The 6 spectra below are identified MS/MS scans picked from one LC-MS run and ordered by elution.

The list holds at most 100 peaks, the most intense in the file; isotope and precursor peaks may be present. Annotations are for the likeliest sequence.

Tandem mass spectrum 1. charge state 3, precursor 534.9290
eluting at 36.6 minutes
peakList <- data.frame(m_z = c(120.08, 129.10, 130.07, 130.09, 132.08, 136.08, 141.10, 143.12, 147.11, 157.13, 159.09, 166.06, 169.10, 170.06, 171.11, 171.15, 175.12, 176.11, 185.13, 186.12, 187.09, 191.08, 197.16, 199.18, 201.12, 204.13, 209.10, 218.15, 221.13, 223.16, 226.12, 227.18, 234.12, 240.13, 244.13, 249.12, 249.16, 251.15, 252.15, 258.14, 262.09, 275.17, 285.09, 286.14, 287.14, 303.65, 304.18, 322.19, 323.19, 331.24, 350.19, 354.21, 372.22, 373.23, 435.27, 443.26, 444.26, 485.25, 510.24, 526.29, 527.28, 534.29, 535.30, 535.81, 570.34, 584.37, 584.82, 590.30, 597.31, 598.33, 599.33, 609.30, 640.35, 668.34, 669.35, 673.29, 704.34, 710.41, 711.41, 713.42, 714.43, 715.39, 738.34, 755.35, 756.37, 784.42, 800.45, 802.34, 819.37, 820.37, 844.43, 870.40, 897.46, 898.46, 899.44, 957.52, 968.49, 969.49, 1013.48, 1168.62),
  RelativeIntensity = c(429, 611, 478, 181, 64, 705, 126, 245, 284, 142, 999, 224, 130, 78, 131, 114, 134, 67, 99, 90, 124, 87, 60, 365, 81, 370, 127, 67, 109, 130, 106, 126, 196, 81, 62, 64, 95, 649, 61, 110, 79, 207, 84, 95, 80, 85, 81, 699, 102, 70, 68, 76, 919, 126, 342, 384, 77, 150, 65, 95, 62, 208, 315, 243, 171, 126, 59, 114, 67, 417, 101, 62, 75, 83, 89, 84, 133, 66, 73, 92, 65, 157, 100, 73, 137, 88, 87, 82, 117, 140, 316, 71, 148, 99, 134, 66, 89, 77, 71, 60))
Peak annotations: y1-H2O = 129.10; y1-NH3 = 130.09; immonium Y = 136.08; internal AP-CO = 141.10; y1 = 147.11; internal AL-CO = 157.13; immonium W = 159.09; internal AP = 169.10; internal AL = 185.13; y2-H2O = 186.12; y2 = 204.13; internal HA = 209.10; a2 = 223.16; internal PAG = 226.12; internal APA = 240.13; b2 = 251.15; b2 13C = 252.15; y3-NH3 = 258.14; internal NM[Oxidation] = 262.09; y3 = 275.17; b3-H2O = 304.18; b3 = 322.19; b3 13C = 323.19; y4-H2O = 354.21; y4 = 372.22; y4 13C = 373.23; b4 = 435.27; y5 = 443.26; y5 13C = 444.26; internal HALY = 485.25; a5 = 570.34; y6 = 590.30; b5 = 598.33; b5 13C = 599.33; y7-CH4SO = 640.35; y7 = 704.34; y8-NH3 = 802.34; y8 = 819.37; b7 = 899.44; b8 = 1013.48
Match: LHALYWDNM[Oxidation]APAGK
Estimated probability: 99%
Formula: C73H107N19O20S | Calculated monoisotopic mass: 1601.7660 Da | Precursor mass error: -0.5 ppm | Bond coverage: 12 of 13

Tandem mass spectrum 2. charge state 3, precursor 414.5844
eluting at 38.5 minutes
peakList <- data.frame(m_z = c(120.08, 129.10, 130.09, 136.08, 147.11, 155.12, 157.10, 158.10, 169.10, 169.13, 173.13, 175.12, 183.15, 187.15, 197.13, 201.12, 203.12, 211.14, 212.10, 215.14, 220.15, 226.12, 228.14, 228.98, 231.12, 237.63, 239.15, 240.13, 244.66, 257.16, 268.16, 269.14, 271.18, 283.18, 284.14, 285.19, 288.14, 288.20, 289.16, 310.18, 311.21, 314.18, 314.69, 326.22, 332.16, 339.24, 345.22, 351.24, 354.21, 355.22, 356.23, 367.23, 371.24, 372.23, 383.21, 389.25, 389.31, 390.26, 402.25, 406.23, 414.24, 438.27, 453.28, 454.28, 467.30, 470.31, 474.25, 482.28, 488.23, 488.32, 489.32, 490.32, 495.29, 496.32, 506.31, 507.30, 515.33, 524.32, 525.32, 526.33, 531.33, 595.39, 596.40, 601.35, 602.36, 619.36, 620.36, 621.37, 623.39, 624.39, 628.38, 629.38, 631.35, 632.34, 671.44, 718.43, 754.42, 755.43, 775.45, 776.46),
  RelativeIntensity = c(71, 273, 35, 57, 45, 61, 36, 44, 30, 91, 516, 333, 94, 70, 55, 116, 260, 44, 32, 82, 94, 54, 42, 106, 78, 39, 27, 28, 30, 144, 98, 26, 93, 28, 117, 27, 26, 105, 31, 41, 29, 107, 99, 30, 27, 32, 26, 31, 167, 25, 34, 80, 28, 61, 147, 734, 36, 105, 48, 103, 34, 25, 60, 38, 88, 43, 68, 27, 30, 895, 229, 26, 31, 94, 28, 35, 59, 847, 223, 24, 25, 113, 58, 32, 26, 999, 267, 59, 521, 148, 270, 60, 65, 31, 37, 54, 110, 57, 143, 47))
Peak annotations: b3-H2O^2+ = 120.08; internal GV-CO = 129.10; internal GV = 157.10; b2-NH3 = 169.10; internal VT-CO = 173.13; y1 = 175.12; internal PI-CO = 183.15; internal TL-CO = 187.15; internal TL-H2O = 197.13; internal VT = 201.12; internal VM-CO = 203.12; internal PI = 211.14; internal TL = 215.14; internal GAP = 226.12; internal VM = 231.12; b3-H2O = 239.15; b3-NH3 = 240.13; y4^2+ = 244.66; b3 = 257.16; internal PIG = 268.16; y2-NH3 = 271.18; internal GVM = 288.14; y2 = 288.20; y5^2+ = 310.18; a4 = 326.22; internal MVT = 332.16; b4 = 354.21; b4 13C = 355.22; internal PIGV = 367.23; y3-H2O = 371.24; y3-NH3 = 372.23; y3 = 389.25; y3 13C = 390.26; b5 = 467.30; y4-H2O = 470.31; y4 = 488.32; y4 13C = 489.32; y4 13C2 = 490.32; a6 = 496.32; b6-H2O = 506.31; b6 = 524.32; b6 13C = 525.32; b6 13C2 = 526.33; a7 = 595.39; a7 13C = 596.40; y5-H2O = 601.35; y5-H2O 13C = 602.36; y5 = 619.36; y5 13C = 620.36; y5 13C2 = 621.37; b7 = 623.39; b7 13C = 624.39; y6 = 718.43; b8 = 754.42; b8 13C = 755.43; y7 = 775.45; y7 13C = 776.46
Match: KGAPIGVMVTLR
Estimated probability: 99%
Formula: C55H100N16O14S | Calculated monoisotopic mass: 1240.7326 Da | Precursor mass error: -1.0 ppm | Bond coverage: 9 of 11

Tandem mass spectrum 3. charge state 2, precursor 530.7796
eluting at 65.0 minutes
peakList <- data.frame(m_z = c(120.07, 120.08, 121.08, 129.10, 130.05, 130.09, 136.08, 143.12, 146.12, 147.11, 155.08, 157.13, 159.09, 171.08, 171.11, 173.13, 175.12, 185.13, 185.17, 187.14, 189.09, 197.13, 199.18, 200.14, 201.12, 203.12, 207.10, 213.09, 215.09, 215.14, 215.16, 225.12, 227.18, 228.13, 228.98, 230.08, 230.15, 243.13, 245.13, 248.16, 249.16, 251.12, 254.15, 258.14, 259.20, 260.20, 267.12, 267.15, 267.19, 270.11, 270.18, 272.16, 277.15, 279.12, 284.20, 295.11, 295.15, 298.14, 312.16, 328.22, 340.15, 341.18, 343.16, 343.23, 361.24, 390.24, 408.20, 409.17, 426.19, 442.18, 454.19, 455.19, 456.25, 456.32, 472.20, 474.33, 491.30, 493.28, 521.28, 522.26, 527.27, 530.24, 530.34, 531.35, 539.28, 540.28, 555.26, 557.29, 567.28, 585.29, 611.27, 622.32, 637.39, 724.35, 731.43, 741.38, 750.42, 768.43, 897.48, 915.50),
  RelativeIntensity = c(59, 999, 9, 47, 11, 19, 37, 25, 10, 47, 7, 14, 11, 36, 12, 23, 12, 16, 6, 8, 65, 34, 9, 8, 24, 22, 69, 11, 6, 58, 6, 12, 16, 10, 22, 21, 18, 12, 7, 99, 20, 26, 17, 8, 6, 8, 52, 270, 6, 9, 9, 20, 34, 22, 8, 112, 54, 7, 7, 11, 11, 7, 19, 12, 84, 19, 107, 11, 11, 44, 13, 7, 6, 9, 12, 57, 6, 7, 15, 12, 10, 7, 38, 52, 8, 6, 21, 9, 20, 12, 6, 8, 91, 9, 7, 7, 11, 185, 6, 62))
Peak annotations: y1 = 120.07; y2-H2O = 189.09; y2 = 207.10; a2 = 215.14; b2-H2O = 225.12; b2 = 243.13; b3-H2O = 340.15; b4-H2O = 454.19; b4 = 472.20; a5 = 557.29; b5-H2O = 567.28; b5 = 585.29; b7-NH3 = 724.35; b7 = 741.38
Match: ELDNIVGIST
Estimated probability: 90%
Formula: C45H77N11O18 | Calculated monoisotopic mass: 1059.5448 Da | Precursor mass error: -0.1 ppm | Bond coverage: 6 of 9

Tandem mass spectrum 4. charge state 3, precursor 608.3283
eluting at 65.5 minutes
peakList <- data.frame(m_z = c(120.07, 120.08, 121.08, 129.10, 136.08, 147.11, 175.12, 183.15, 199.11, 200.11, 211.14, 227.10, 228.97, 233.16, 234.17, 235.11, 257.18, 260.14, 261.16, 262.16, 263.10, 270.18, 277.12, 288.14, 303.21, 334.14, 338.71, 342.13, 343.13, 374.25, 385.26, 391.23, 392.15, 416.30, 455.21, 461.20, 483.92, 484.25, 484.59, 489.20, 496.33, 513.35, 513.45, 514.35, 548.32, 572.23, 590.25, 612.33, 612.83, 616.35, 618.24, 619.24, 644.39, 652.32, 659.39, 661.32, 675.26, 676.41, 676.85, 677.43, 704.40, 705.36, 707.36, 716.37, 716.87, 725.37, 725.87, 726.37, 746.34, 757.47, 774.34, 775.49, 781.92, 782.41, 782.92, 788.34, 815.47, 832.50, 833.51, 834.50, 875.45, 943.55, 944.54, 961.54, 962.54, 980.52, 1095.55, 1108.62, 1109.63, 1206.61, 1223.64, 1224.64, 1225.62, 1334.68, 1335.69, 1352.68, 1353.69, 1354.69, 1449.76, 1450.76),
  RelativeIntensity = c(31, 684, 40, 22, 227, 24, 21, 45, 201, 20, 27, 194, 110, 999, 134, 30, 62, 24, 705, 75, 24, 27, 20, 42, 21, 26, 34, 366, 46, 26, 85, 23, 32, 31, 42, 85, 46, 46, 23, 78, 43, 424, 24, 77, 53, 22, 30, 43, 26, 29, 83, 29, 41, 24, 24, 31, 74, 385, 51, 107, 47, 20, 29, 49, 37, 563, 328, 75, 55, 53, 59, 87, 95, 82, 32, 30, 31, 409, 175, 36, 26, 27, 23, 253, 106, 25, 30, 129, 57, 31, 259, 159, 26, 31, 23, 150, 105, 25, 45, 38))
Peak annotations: immonium F = 120.08; immonium F 13C = 121.08; y1-H2O = 129.10; immonium Y = 136.08; y1 = 147.11; internal LP-CO = 183.15; internal PE-CO = 199.11; internal PE-CO 13C = 200.11; internal LP = 211.14; internal PE = 227.10; a2 = 233.16; a2 13C = 234.17; internal DF-CO = 235.11; y4^2+ = 257.18; b2 = 261.16; b2 13C = 262.16; internal DF = 263.10; internal FE = 277.12; y2 = 303.21; internal FEG = 334.14; y5^2+ = 338.71; internal PED = 342.13; internal PED 13C = 343.13; b3 = 374.25; internal EDF = 392.15; y3 = 416.30; internal LPED = 455.21; y12^3+ = 483.92; y12^3+ 13C = 484.25; y12^3+ 13C2 = 484.59; internal PEDF = 489.20; y4-NH3 = 496.33; y4 = 513.35; y4 13C = 514.35; y10^2+ = 612.33; y10^2+ 13C = 612.83; internal PEDFE = 618.24; internal PEDFE 13C = 619.24; internal PEDFEG = 675.26; y5 = 676.41; y11^2+ = 676.85; y12-H2O^2+ = 716.37; y12-NH3^2+ = 716.87; y12^2+ = 725.37; y12^2+ 13C = 725.87; y6 = 775.49; y13^2+ = 781.92; y13^2+ 13C = 782.41; y13^2+ 13C2 = 782.92; y7-NH3 = 815.47; y7 = 832.50; y7 13C = 833.51; y8 = 961.54; y8 13C = 962.54; y9 = 1108.62; y10-NH3 = 1206.61; y10 = 1223.64; y10 13C = 1224.64; y11-H2O = 1334.68; y11-H2O 13C = 1335.69; y11 = 1352.68; y11 13C = 1353.69; y11 13C2 = 1354.69
Match: LFLPEDFEGVYPLRK
Estimated probability: 99%
Formula: C88H131N19O23 | Calculated monoisotopic mass: 1821.9665 Da | Precursor mass error: -1.9 ppm | Bond coverage: 13 of 14

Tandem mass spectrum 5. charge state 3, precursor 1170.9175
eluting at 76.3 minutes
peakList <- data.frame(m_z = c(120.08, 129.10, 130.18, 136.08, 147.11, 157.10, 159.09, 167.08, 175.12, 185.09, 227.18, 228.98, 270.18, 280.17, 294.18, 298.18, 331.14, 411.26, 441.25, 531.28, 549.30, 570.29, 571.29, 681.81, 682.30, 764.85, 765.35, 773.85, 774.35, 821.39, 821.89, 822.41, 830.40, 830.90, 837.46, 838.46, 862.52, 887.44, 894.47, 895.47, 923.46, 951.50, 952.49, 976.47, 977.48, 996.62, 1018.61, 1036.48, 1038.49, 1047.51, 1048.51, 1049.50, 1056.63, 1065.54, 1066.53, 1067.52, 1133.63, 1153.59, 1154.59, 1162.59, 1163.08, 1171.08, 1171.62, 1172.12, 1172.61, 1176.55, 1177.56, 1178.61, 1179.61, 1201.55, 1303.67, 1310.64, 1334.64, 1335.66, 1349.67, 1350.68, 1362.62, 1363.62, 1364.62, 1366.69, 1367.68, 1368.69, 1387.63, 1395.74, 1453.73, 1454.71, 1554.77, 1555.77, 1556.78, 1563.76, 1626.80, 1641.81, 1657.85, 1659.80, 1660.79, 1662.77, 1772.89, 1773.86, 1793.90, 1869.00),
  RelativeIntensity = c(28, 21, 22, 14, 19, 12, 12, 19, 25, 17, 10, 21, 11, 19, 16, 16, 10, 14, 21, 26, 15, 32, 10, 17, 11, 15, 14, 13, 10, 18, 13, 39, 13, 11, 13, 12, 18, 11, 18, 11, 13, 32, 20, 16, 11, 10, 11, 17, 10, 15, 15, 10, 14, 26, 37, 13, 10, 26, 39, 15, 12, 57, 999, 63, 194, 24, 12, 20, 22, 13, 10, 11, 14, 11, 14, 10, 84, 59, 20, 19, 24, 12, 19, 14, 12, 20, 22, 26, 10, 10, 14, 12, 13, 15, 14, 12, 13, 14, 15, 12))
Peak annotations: immonium F = 120.08; y1-H2O = 129.10; immonium Y = 136.08; y1 = 147.11; internal PSI-H2O = 280.17; y2 = 294.18; internal PSI = 298.18; internal PSII = 411.26; y3 = 441.25; y4 = 570.29; y4 13C = 571.29; b12^2+ = 681.81; b14-H2O^2+ = 764.85; b14-H2O^2+ 13C = 765.35; b14^2+ = 773.85; b14^2+ 13C = 774.35; b15-H2O^2+ = 821.39; b15-H2O^2+ 13C = 821.89; b15^2+ = 830.40; b15^2+ 13C = 830.90; y7 = 837.46; y7 13C = 838.46; y8 = 894.47; y8 13C = 895.47; y9 = 951.50; y9 13C = 952.49; b8 = 976.47; b8 13C = 977.48; b9 = 1047.51; y10 = 1065.54; b10 = 1176.55; b10 13C = 1177.56; y11 = 1178.61; y11 13C = 1179.61; y13-NH3 = 1349.67; y13-NH3 13C = 1350.68; b12 = 1362.62; b12 13C = 1363.62; b12 13C2 = 1364.62; y13 = 1366.69; y13 13C = 1367.68; y13 13C2 = 1368.69; y14 = 1453.73; y15 = 1554.77; y15 13C = 1555.77; y15 13C2 = 1556.78; b15-H2O = 1641.81; b15 = 1659.80; b16 = 1772.89
Match: IEGYREDIAEGEPSIILATSGMLNGGPAVEFFK
Estimated probability: 99%
Formula: C157H244N38O51S | Calculated monoisotopic mass: 3509.7388 Da | Precursor mass error: -2.3 ppm | Bond coverage: 19 of 32

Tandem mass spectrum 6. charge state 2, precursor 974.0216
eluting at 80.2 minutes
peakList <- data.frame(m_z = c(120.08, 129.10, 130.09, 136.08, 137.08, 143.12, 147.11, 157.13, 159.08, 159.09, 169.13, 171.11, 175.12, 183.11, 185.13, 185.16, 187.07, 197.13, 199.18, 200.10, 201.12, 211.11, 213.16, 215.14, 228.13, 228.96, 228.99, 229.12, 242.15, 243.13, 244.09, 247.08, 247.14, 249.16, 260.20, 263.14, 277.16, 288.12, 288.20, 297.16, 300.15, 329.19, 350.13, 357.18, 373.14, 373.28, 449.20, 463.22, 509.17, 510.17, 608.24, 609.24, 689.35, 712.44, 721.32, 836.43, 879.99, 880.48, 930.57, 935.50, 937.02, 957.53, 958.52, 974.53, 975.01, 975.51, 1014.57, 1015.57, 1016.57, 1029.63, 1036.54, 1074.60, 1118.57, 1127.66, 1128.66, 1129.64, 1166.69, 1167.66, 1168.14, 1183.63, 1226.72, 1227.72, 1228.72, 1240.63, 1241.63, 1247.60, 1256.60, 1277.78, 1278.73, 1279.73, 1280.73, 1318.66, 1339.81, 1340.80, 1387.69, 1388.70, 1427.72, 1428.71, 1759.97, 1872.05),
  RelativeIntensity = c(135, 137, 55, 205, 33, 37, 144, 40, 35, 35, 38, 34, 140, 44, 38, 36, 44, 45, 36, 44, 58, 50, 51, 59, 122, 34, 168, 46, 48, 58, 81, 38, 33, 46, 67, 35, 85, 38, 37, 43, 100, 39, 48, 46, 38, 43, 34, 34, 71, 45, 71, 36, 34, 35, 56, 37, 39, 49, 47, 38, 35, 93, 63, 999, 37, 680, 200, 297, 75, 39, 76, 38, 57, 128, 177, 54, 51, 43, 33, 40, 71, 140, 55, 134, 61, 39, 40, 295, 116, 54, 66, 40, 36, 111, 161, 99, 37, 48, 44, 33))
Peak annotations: immonium F = 120.08; y1 = 175.12; b2 = 247.08; y2 = 288.20; b4 = 509.17; b4 13C = 510.17; b5 = 608.24; b5 13C = 609.24; b6 = 721.32; y11 = 957.53; y12 = 1014.57; y13 = 1127.66; y13 13C = 1128.66; y14 = 1226.72; y15 = 1339.81
Match: MDFDVIVIGGGVAGVSAALR
Estimated probability: 90%
Formula: C86H143N23O26S | Calculated monoisotopic mass: 1946.0295 Da | Precursor mass error: -0.5 ppm | Bond coverage: 9 of 19

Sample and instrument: Proteins were subjected to digestion with trypsin. Precursors were fragmented using HCD; instrument: Orbitrap Exploris 480.